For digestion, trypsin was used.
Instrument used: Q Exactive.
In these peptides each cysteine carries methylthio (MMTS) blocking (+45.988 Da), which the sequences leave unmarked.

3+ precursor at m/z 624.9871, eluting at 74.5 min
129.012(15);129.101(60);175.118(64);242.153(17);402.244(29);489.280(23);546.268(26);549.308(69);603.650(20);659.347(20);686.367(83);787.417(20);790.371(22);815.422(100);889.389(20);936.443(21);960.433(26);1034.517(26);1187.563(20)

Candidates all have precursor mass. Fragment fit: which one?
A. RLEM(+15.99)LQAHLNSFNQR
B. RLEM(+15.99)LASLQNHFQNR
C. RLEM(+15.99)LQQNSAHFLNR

Answer: C
Counting the matched b and y ions gives 4 for A, 3 for B and 8 for C.

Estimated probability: 0.99
Ion assignments: y(1)+ at 175.118, y(3)+ at 402.244, b(4)+ at 546.268, y(4)+ at 549.308, precursor-CH4SO+++ at 603.650, b(5)+ at 659.347, y(5)+ at 686.367, b(6)+ at 787.417, b(10)+ at 1187.563